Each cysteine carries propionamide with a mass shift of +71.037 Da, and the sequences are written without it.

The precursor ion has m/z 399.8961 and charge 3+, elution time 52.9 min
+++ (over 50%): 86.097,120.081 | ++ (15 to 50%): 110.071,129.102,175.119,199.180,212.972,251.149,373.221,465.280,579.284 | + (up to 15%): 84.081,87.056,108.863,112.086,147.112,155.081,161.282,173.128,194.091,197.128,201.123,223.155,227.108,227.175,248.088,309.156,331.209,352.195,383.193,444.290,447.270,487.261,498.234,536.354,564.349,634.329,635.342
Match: HITLVFNPTR
Posterior probability: 0.99
Mass error: -0.1 ppm
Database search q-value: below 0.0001
From protein: Uncharacterized protein (LOC515570, F1MF76)
Residues whose order the peaks leave open: H1-I2, P8-T9
Marked peaks: [(175.119, "y1 +R"), (373.221, "y3 +PT"), (487.261, "y4 +N"), (634.329, "y5 +F"), (251.149, "b2 +HI"), (352.195, "b3 +T"), (465.280, "b4 +L"), (564.349, "b5 +V"), (309.156, "y5-NH3(2+)"), (447.270, "b4-H2O"), (223.155, "a2"), (536.354, "a5"), (86.097, "immonium L/I"), (87.056, "immonium N"), (110.071, "immonium H"), (112.086, "immonium R-NH3"), (120.081, "immonium F")]

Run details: The material is from Bos taurus. Conditions of this sample: strain: German Holstein; material: kidney cortex and medulla; medium: total mixed ration, 15% crude protein. Protease used: trypsin. The peptides were measured on Q Exactive HF.